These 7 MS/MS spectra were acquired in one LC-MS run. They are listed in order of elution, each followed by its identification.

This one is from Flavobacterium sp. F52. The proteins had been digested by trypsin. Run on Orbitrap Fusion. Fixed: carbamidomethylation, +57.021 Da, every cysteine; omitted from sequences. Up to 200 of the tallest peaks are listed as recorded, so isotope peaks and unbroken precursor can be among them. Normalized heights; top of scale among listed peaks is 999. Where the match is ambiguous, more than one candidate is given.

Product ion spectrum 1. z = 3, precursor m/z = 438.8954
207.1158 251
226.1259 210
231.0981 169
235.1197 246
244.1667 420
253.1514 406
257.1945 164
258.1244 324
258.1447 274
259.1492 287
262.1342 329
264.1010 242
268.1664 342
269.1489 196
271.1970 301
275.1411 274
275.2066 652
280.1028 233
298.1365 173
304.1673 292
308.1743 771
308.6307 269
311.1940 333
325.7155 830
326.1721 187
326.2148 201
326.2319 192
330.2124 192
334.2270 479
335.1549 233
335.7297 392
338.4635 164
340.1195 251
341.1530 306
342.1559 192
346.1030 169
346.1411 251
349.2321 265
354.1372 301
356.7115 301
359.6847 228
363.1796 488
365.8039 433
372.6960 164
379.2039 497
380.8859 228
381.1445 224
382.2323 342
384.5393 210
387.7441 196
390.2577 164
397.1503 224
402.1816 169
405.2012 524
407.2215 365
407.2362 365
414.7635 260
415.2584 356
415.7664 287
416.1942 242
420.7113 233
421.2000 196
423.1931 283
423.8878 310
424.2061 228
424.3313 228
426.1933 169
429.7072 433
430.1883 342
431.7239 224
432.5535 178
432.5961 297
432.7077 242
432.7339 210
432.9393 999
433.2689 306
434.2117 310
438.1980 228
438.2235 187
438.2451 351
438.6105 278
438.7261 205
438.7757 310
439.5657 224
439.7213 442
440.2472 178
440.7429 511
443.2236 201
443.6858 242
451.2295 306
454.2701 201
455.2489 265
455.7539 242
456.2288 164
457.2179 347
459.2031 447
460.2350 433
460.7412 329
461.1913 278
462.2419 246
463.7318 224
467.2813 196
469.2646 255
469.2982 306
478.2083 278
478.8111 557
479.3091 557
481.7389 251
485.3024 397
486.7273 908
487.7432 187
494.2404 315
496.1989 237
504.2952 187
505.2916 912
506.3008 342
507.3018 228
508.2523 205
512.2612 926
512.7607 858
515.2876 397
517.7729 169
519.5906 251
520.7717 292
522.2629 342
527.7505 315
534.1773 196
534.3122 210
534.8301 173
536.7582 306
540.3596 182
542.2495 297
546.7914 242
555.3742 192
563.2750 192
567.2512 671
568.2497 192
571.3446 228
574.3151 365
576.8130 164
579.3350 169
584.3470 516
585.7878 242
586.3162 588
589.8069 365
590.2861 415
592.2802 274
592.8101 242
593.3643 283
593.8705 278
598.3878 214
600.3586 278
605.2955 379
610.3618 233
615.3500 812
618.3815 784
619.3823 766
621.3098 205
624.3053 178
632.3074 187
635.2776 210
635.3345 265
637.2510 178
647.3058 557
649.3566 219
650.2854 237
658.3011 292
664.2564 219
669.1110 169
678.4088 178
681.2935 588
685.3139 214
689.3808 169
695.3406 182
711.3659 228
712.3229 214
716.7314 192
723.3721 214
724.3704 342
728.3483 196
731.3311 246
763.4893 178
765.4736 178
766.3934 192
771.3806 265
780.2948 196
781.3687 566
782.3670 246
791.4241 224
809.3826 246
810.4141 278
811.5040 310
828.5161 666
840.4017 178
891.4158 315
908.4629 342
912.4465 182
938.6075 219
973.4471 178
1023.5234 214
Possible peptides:
#1 YKNVSHENVPK | 0.90
PTMs: none | Molecular formula: C58H91N17O18 | Matched intensity: 11% | Order taken from the database: P10-K11
What each peak is:
y2	244.1667
b2-NH3	275.1411
y10³⁺	384.5393
b7-NH3²⁺	421.2000
b7²⁺	429.7072
y8²⁺	455.2489
y8²⁺ 13C	455.7539
b8-NH3²⁺	478.2083
b8²⁺	486.7273
y9²⁺	512.2612
y9²⁺ 13C	512.7607
b9-NH3²⁺	527.7505
y5	586.3162
b6-H2O	711.3659
y6	723.3721
y7	810.4141
b7-H2O	840.4017
y9	1023.5234

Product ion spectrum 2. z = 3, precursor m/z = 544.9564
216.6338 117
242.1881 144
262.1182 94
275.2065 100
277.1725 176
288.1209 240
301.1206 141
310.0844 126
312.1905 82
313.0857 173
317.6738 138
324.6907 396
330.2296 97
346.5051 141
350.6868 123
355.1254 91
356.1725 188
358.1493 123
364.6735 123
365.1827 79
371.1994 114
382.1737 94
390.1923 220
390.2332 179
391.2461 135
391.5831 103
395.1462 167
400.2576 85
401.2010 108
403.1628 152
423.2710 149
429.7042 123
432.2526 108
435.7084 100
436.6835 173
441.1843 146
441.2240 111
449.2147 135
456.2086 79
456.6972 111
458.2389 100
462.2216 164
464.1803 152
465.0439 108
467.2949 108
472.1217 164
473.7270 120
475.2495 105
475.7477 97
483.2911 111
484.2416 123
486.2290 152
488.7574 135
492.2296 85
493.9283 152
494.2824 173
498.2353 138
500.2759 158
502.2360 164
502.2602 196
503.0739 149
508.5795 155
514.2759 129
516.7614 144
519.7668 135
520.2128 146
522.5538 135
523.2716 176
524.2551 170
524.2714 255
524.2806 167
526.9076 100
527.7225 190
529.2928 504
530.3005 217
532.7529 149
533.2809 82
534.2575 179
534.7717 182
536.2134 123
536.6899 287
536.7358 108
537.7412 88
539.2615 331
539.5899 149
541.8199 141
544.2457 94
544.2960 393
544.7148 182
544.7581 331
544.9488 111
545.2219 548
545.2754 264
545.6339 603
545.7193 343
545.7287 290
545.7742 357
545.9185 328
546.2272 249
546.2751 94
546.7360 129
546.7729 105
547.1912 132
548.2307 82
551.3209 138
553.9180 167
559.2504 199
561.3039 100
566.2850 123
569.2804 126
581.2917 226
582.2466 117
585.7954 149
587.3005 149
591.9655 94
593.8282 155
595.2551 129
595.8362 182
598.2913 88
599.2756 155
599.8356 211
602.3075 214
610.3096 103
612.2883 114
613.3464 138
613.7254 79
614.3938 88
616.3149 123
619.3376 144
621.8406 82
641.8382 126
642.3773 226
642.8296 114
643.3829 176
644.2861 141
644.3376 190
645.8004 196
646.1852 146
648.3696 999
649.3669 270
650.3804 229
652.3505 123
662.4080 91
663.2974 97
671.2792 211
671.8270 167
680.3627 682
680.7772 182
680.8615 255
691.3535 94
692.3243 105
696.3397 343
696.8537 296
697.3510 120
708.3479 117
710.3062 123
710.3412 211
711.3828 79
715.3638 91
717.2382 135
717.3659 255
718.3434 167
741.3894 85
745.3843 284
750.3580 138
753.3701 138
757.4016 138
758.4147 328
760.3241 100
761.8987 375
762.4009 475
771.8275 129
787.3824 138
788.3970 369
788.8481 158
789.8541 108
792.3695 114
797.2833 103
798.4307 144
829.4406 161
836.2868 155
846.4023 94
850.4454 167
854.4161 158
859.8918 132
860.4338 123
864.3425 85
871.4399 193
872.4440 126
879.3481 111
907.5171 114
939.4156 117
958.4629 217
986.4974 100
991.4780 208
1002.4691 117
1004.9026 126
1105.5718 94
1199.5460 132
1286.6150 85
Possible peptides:
#1 KLSAELDNNPEFKK | 0.99
PTMs: none | Molecular formula: C72H117N19O24 | Matched intensity: 17% | Order taken from the database: S3-A4, E11-F12
What each peak is:
b2	242.1881
y2	275.2065
b3-NH3	312.1905
y5²⁺	324.6907
b4	400.2576
internal LSAE	401.2010
b9-H2O²⁺	484.2416
y13³⁺	502.2602
b5	529.2928
b5 13C	530.3005
y4	551.3209
b6	642.3773
b6 13C	643.3829
y5	648.3696
y5 13C	649.3669
y12²⁺	696.3397
y6-NH3	745.3843
b7	757.4016
y6	762.4009
b8-NH3	854.4161
b8	871.4399
b8 13C	872.4440
y8	991.4780
y11-H2O	1286.6150

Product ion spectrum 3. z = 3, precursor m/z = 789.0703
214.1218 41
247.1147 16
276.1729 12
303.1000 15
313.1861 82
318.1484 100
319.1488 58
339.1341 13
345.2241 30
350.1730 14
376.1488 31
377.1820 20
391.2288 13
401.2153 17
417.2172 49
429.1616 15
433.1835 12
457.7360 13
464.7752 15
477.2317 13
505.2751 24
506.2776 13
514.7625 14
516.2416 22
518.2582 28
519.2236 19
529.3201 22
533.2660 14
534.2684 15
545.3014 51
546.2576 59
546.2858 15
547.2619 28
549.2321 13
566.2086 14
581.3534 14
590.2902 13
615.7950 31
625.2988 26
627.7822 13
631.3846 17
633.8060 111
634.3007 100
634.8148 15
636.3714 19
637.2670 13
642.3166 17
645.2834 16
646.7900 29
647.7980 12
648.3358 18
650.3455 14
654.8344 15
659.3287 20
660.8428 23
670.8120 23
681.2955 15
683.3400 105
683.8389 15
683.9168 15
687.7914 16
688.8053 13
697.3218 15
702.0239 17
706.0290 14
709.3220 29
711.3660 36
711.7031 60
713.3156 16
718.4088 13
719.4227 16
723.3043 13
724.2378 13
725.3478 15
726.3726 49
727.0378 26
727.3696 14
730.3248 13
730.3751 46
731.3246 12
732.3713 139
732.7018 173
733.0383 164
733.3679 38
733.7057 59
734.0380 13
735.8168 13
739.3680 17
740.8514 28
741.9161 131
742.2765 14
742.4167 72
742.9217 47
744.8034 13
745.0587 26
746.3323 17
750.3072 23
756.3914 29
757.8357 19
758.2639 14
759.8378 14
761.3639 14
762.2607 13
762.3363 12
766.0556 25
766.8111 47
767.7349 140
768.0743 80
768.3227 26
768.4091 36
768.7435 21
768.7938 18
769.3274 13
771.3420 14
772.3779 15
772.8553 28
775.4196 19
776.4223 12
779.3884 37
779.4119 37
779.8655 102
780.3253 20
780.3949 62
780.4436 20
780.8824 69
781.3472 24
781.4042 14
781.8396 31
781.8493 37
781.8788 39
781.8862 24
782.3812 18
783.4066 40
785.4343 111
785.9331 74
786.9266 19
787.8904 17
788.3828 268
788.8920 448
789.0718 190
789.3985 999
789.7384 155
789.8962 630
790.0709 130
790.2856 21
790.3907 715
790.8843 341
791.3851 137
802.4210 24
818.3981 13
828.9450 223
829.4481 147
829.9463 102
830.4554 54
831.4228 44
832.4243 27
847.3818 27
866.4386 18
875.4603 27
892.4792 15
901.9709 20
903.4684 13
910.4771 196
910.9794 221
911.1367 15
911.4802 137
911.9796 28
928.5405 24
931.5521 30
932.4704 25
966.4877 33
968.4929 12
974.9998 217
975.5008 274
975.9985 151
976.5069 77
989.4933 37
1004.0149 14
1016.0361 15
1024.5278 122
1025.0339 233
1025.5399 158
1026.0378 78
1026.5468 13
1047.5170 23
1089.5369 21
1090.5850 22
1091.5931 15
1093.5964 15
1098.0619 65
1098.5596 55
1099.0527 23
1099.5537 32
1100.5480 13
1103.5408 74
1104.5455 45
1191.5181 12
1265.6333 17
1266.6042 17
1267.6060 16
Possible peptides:
#1 AVM[+15.9949]VEYSSPNTNKPLHLGHVR | 0.90
PTMs: oxidation on M3 | Molecular formula: C103H165N31O31S | Matched intensity: 38% | Order taken from the database: A1-V2, P9-N10, T11-K13, P14-L15, L17-R21
What each peak is:
b3	318.1484
b4	417.2172
y8²⁺	464.7752
b5	546.2576
b5 13C	547.2619
y5	581.3534
y11²⁺	636.3714
b6	709.3220
y6	718.4088
y19³⁺	732.3713
y19³⁺ 13C	732.7018
y19³⁺ 13C2	733.0383
y19³⁺ 13C3	733.3679
y13²⁺	741.9161
y13²⁺ 13C	742.4167
y13²⁺ 13C2	742.9217
precursor-CH4SO³⁺	767.7349
precursor-CH4SO³⁺ 13C	768.0743
precursor-CH4SO³⁺ 13C2	768.4091
precursor-CH4SO³⁺ 13C3	768.7435
precursor-NH3³⁺	783.4066
y14²⁺	785.4343
y14²⁺ 13C	785.9331
precursor³⁺	789.0718
y15²⁺	828.9450
y15²⁺ 13C	829.4481
y15²⁺ 13C2	829.9463
y15²⁺ 13C3	830.4554
y16-NH3²⁺	901.9709
y16²⁺	910.4771
y16²⁺ 13C	910.9794
y16²⁺ 13C2	911.4802
y16²⁺ 13C3	911.9796
y8	928.5405
y17-NH3²⁺	966.4877
y17²⁺	974.9998
y17²⁺ 13C	975.5008
y17²⁺ 13C2	975.9985
y17²⁺ 13C3	976.5069
y18-NH3²⁺	1016.0361
y18²⁺	1024.5278
y18²⁺ 13C	1025.0339
y18²⁺ 13C2	1025.5399
y18²⁺ 13C3	1026.0378
y19-NH3²⁺	1089.5369
y19²⁺	1098.0619
y19²⁺ 13C	1098.5596
y19²⁺ 13C2	1099.0527
y19²⁺ 13C3	1099.5537
Probable second peptide in the scan: VNVYGGGTTGQAEAVR, 2+, precursor 789.89. Ions: b3 313.1861, y3 345.2241, y5 545.3014, b6 590.2902, y10 989.4933, y12 1103.5408, y13 1266.6042

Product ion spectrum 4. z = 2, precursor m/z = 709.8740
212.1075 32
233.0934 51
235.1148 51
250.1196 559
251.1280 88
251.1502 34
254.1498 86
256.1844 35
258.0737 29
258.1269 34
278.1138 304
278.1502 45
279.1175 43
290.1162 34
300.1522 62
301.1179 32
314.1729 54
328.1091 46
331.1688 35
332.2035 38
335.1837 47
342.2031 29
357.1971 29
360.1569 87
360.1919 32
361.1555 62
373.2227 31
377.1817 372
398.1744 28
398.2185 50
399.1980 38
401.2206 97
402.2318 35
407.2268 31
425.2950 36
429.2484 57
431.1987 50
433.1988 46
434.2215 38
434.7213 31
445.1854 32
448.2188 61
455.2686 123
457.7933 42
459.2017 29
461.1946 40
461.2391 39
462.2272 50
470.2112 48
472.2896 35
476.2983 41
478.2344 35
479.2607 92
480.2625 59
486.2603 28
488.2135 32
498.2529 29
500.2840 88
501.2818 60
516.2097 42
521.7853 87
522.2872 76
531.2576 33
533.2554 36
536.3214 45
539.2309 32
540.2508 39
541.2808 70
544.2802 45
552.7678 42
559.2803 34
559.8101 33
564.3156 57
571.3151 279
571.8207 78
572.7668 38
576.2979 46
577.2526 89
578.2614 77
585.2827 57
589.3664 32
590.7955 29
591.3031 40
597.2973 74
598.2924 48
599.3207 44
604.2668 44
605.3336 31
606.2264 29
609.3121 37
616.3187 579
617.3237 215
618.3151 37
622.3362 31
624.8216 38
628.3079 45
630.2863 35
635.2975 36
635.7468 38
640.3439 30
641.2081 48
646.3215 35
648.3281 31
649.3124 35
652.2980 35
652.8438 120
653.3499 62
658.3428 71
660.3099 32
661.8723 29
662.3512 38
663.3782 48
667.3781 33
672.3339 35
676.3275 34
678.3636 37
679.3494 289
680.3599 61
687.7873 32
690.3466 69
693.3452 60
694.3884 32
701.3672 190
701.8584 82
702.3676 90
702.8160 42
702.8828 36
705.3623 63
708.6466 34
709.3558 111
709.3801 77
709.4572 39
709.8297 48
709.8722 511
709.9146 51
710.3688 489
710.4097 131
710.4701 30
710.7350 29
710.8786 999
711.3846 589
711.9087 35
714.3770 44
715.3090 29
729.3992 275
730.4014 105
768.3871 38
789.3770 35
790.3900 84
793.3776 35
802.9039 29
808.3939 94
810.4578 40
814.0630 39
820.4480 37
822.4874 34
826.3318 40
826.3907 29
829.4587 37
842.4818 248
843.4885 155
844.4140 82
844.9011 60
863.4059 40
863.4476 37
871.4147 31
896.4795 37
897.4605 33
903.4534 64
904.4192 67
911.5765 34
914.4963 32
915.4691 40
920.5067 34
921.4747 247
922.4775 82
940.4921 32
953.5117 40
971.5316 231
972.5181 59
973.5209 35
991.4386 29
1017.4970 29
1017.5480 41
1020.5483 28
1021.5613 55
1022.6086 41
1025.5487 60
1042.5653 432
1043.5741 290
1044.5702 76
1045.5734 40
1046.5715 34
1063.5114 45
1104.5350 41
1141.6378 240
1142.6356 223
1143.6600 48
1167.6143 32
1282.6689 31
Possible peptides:
#1 NYVAELIHFGQK | 0.99
PTMs: none | Molecular formula: C66H99N17O18 | Matched intensity: 46% | Order taken from the database: G10-K12
What each peak is:
a2	250.1196
internal IH	251.1502
b2	278.1138
b2 13C	279.1175
internal VAE	300.1522
internal AEL	314.1729
b3-NH3	360.1569
b3	377.1817
internal IHF	398.2185
b4-NH3	431.1987
b4	448.2188
y4-NH3	462.2272
internal HFGQ	470.2112
y4	479.2607
y4 13C	480.2625
y8²⁺	486.2603
y9²⁺	521.7853
y9²⁺ 13C	522.2872
b9²⁺	544.2802
y10²⁺	571.3151
y10²⁺ 13C	571.8207
b5	577.2526
y5	616.3187
y5 13C	617.3237
b11-NH3²⁺	628.3079
y11²⁺	652.8438
y11²⁺ 13C	653.3499
a6	662.3512
b6-H2O	672.3339
b6	690.3466
precursor-NH3²⁺	701.3672
precursor²⁺	709.8722
precursor²⁺ 13C	710.3688
y6	729.3992
y6 13C	730.4014
y7	842.4818
y7 13C	843.4885
b8	940.4921
y8-H2O	953.5117
y8	971.5316
y9-NH3	1025.5487
y9	1042.5653
y9 13C	1043.5741
y9 13C2	1044.5702
y9 13C3	1045.5734
y10	1141.6378
y10 13C	1142.6356

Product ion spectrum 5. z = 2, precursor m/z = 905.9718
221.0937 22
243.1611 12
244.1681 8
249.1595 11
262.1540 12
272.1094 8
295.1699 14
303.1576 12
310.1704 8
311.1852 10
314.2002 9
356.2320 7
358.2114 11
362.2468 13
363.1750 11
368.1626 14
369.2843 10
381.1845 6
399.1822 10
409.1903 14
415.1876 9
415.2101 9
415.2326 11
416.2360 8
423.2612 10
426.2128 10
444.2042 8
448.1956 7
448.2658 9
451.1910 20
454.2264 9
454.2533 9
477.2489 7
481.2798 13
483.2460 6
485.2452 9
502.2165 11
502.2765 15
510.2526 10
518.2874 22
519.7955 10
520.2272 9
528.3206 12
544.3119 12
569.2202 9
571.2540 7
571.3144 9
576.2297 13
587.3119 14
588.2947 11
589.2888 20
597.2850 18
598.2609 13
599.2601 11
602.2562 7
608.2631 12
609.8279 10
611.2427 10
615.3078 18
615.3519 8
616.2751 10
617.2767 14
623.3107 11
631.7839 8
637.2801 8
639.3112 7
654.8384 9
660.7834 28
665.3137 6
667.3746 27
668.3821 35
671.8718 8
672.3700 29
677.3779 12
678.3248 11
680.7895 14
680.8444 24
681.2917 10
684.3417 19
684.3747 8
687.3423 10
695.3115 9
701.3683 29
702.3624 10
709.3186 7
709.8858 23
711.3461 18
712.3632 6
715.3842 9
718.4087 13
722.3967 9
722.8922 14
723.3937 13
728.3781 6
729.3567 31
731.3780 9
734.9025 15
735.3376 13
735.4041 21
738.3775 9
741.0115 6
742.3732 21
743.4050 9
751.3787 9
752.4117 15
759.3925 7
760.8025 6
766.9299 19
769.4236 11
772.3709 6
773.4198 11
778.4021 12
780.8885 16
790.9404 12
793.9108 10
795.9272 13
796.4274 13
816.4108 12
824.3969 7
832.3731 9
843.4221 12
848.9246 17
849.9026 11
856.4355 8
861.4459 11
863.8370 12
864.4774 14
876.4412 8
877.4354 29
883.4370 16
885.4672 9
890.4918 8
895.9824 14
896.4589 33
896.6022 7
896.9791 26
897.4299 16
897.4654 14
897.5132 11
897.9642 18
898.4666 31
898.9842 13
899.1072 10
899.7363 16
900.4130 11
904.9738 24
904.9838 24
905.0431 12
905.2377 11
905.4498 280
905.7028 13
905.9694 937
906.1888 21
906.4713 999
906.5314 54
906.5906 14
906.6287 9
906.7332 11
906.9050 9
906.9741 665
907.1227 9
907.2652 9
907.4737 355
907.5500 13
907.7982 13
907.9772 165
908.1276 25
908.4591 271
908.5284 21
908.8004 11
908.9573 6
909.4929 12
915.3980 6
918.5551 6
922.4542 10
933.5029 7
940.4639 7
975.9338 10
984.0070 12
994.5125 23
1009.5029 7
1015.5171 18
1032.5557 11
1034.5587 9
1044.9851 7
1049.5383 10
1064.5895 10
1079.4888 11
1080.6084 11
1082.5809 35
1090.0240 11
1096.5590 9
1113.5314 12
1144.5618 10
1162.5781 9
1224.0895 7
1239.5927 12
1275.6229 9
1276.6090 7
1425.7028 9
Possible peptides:
#1 YGFTFLGTKEPFIYK | 0.90
PTMs: none | Molecular formula: C91H127N17O22 | Matched intensity: 38% | Order taken from the database: Y1-G2, G7-K9, P11-F12, Y14-K15
What each peak is:
b2	221.0937
y2	310.1704
b3	368.1626
y3	423.2612
b4-H2O	451.1910
y7-NH3²⁺	454.2533
b5-H2O	598.2609
b5-H2O 13C	599.2601
b5	616.2751
y5	667.3746
y11²⁺	671.8718
b6-H2O	711.3461
y12²⁺	722.3967
y12²⁺ 13C	722.8922
y12²⁺ 13C2	723.3937
b6	729.3567
b13-H2O²⁺	742.3732
b13²⁺	751.3787
y6-H2O	778.4021
y13²⁺	795.9272
y13²⁺ 13C	796.4274
b14-NH3²⁺	824.3969
precursor-H2O²⁺	896.9791
precursor²⁺	905.9694
precursor²⁺ 13C	906.4713
b9	1015.5171
y9-H2O	1064.5895
y9	1082.5809
b10	1144.5618

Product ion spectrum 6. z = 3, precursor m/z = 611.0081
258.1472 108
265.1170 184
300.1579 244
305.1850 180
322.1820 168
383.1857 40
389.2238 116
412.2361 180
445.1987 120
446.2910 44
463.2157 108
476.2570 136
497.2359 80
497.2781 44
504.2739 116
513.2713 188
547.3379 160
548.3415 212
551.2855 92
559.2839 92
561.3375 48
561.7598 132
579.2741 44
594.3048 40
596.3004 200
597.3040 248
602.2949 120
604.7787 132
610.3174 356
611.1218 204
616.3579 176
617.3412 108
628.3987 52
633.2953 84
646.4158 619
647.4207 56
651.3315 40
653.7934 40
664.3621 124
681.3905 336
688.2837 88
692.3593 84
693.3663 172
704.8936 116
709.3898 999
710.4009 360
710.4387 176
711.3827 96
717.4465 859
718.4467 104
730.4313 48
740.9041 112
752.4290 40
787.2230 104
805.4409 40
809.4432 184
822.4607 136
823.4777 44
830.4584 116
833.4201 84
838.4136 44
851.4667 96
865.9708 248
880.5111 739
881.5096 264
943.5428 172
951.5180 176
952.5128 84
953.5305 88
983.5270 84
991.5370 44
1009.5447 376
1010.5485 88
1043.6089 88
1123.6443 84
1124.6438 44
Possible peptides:
#1 IPVADNVIEYAVTLVSK | 0.90
PTMs: none | Molecular formula: C84H139N19O26 | Matched intensity: 45% | Order taken from the database: I1-V7, L14-K17
What each peak is:
y4	446.2910
internal EYAV	463.2157
internal PVADN	497.2359
y5	547.3379
internal PVADNV	596.3004
y6-H2O	628.3987
y6	646.4158
y6 13C	647.4207
a7	681.3905
b7-NH3	692.3593
b7	709.3898
y7	717.4465
y7 13C	718.4467
b8-NH3	805.4409
b8	822.4607
y8	880.5111
y8 13C	881.5096
b9	951.5180
b9 13C	952.5128
y9-H2O	991.5370
y9	1009.5447
y9 13C	1010.5485

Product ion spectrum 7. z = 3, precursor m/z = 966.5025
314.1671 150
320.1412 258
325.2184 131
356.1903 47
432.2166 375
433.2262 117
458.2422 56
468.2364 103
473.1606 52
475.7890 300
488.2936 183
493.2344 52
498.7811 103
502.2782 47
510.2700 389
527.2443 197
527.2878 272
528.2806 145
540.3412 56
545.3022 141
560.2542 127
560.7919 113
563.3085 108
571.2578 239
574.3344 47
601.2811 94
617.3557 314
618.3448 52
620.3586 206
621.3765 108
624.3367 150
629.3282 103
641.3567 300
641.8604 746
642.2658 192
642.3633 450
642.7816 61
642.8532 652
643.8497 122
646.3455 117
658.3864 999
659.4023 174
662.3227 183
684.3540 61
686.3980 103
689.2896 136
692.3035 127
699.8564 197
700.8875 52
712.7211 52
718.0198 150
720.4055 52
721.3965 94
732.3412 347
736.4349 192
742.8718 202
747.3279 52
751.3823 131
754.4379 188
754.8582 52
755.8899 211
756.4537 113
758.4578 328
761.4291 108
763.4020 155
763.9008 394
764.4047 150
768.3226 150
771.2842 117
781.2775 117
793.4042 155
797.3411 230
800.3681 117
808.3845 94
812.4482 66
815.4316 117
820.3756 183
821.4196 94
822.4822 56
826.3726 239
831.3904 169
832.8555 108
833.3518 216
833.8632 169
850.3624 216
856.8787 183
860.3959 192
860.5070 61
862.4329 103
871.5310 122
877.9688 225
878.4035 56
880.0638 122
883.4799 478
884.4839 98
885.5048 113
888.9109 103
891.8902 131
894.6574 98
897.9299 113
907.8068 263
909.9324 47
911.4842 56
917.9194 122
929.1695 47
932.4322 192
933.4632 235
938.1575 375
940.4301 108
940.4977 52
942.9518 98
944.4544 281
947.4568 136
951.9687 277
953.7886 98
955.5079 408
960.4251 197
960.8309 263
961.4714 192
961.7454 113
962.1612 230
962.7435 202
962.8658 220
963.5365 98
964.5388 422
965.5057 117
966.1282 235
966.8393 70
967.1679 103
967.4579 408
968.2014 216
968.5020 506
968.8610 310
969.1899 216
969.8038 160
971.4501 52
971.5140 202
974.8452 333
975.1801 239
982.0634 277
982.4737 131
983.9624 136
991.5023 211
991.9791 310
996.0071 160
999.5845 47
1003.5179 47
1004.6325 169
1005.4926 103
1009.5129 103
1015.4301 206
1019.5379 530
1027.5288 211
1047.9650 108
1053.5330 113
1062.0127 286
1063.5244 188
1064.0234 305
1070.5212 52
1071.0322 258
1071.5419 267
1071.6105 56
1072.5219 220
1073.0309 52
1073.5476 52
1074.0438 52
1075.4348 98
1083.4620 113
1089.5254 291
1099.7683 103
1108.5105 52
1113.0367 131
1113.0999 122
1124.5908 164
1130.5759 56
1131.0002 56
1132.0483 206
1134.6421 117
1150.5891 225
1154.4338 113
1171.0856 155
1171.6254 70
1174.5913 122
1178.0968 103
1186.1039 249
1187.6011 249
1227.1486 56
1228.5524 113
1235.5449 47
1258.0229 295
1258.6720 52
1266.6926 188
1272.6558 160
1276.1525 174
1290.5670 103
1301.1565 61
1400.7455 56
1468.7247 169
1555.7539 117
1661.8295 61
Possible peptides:
#1 NQLTALLEIFDNQDPNSNLVLLEQR | 0.90
PTMs: none | Molecular formula: C126H205N35O43 | Matched intensity: 19% | Order taken from the database: N1-L3, T4-A5, I9-D11, Q13-D14, P15-N16, S17-V20, E23-R25
What each peak is:
b3	356.1903
y3	432.2166
internal DNQD	473.1606
b5-H2O	510.2700
y4-H2O	527.2878
b5	528.2806
y4	545.3022
b6-NH3	624.3367
b6	641.3567
y11²⁺	641.8604
y11²⁺ 13C	642.3633
y5	658.3864
b7-H2O	736.4349
b7	754.4379
y13²⁺	763.4020
b8	883.4799
b8 13C	884.4839
y16-NH3²⁺	942.9518
precursor-NH3³⁺	960.8309
y18-H2O²⁺	1063.5244
y18-NH3²⁺	1064.0234
y9	1071.6105
y18²⁺	1072.5219
y18²⁺ 13C	1073.0309
b11	1258.6720